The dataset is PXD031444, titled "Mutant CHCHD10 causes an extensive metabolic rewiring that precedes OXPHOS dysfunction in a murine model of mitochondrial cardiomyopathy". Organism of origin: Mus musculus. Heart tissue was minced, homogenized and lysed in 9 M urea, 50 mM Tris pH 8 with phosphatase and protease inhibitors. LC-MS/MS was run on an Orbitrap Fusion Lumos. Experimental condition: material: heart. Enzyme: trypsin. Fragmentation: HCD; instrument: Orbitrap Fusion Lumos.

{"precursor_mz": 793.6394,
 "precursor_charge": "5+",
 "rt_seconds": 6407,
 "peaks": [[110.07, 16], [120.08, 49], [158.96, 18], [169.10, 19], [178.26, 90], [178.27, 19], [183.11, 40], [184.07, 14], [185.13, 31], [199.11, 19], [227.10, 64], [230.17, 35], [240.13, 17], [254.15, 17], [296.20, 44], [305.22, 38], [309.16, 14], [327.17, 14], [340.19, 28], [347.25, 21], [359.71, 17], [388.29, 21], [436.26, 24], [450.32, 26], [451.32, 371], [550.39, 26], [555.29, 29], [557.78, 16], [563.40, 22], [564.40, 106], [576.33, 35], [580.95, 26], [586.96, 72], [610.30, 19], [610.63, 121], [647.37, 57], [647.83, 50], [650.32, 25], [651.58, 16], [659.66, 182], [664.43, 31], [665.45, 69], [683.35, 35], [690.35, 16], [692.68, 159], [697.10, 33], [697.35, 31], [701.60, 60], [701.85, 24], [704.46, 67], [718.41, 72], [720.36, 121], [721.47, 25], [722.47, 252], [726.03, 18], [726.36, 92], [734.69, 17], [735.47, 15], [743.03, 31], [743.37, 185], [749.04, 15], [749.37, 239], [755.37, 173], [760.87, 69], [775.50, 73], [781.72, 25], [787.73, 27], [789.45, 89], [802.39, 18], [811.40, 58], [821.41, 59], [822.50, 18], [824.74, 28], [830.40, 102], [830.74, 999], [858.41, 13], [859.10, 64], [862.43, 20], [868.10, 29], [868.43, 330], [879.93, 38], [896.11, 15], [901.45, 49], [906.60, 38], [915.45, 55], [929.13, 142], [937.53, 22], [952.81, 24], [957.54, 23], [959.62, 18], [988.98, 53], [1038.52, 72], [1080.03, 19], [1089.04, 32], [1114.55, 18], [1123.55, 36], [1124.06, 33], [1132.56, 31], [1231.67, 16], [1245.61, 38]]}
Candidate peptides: {"(+304.21)-NFTGRNDANPETHAFVTSPEIVTALAIAGTLK(+304.21)": "99%"}
PTMs: a TMTpro tag on the N-terminus and a TMTpro tag on K32
Molecular formula: C164[13C]14H285N43[15N]4O54
Error: +6.4 ppm
Bond coverage: 19 of 31
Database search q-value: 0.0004
Residues whose order the peaks leave open: N1-D7, A8-N9, P10-E11, T23-A26, I27-A28
Peak identities: {"110.07": "imm H", "120.08": "imm F", "185.13": "internal-AL", "199.11": "internal-PE-CO", "227.10": "internal-PE", "305.22": "intact tag", "340.19": "internal-PEI", "451.32": "y1", "555.29": "b7^2+", "564.40": "y2", "586.96": "b13^3+", "610.63": "b14^3+", "647.83": "b9^2+", "659.66": "b15^3+", "665.45": "y3", "692.68": "b16^3+", "704.46": "y4-H2O", "722.47": "y4", "726.36": "b17^3+", "755.37": "b18^3+", "760.87": "b11^2+", "775.50": "y5-H2O", "787.73": "b19^3+", "802.39": "b12-H2O^2+", "811.40": "b12^2+", "830.74": "b20^3+", "868.43": "b21^3+", "879.93": "b13^2+", "901.45": "b22^3+", "906.60": "y6", "915.45": "b14^2+", "959.62": "y7-H2O", "988.98": "b15^2+", "1038.52": "b16^2+", "1080.03": "b17-H2O^2+", "1089.04": "b17^2+", "1123.55": "b18-H2O^2+", "1132.56": "b18^2+", "1245.61": "b20^2+"}